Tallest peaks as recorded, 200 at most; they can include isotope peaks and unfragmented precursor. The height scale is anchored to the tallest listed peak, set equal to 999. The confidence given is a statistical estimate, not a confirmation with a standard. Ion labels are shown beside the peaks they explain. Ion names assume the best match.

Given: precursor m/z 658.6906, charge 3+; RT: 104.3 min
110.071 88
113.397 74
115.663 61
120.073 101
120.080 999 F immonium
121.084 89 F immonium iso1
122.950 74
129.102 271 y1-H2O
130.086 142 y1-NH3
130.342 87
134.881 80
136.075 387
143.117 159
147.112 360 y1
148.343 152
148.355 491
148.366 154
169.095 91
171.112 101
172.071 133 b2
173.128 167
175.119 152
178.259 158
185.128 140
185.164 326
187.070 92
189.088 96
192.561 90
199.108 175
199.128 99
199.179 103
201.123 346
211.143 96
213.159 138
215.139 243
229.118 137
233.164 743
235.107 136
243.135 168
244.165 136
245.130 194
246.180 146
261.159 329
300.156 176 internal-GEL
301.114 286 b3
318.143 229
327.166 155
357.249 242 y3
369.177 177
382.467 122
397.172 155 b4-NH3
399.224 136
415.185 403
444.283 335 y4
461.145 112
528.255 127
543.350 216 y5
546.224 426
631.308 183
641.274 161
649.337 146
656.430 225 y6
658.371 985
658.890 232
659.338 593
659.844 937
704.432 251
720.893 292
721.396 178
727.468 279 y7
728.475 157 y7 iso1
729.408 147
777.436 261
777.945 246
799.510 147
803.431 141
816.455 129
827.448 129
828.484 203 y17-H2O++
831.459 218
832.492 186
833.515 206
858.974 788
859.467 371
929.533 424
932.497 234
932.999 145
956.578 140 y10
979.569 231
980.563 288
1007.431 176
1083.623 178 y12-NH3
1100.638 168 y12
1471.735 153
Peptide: NGELLEAFGSGTAAIVSPIK
Estimated probability: 0.99
Molecular formula: C88H144N22O29; Calculated monoisotopic mass: 1973.0470 Da; Backbone bonds with an ion: 10 of 19; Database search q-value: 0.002; Residues the ladder does not order: N1-G2, L4-F8, G9-S10, G11-A13, P18-I19

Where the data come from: Sample conditions: organism: Saccharomyces cerevisiae. Digested with trypsin. Spectra were acquired by HCD fragmentation.